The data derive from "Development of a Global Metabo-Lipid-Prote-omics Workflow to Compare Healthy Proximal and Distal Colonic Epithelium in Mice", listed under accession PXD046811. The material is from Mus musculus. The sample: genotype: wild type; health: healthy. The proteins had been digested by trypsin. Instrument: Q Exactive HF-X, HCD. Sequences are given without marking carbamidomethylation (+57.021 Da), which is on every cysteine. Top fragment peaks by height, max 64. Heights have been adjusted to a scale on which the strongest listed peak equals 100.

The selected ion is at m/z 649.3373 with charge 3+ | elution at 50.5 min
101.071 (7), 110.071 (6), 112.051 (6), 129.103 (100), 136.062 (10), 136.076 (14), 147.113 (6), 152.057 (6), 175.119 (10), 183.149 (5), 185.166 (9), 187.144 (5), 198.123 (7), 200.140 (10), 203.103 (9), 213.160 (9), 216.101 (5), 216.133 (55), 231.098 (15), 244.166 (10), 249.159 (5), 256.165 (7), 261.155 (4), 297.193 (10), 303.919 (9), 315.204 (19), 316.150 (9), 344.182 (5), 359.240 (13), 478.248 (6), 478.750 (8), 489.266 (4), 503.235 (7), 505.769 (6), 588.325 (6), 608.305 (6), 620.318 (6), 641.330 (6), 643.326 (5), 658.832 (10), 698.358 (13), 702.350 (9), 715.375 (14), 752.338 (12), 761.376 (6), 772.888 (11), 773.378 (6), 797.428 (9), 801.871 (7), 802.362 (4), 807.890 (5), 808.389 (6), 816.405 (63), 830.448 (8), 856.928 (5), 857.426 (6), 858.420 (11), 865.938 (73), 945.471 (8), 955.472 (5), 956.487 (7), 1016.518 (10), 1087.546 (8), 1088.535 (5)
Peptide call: SKVSDLTQAAN[+0.9840]KNNDALR
Match probability: 98%
Mods: deamidation on N11
Calculated mass: 1944.9865 Da
Mass error: +1.8 ppm
Explained intensity: 49%
Backbone bonds with an ion: 13 of 17
Protein match: Desmin (Des, P31001)
Protein's organism: Mus musculus
Observed mass: 1944.990 Da
Order not fixed by the main ion series: S1-K2, N13-D15, A16-L17
Fragment annotation: y(16)²⁺ = 865.938, y(15)²⁺ = 816.405, b(2) = 216.133, b(3) = 315.204, y(13)²⁺ = 715.375, y(3) = 359.240, y(14)²⁺ = 772.888, y(9) = 1016.518, y(1) = 175.119, y(12)²⁺ = 658.832, b(3)-H2O = 297.193, internal-SDL = 316.150, y(6) = 702.350, y(10) = 1087.546, y(7) = 830.448, y(8) = 945.471, b(2)-H2O = 198.123, immonium Q = 101.071, y(11)²⁺ = 608.305, y(15)-NH3²⁺ iso1 = 808.389, y(16)-NH3²⁺ = 857.426, y(16)-H2O²⁺ = 856.928, p-H2O³⁺ = 643.326, y(15)-NH3²⁺ = 807.890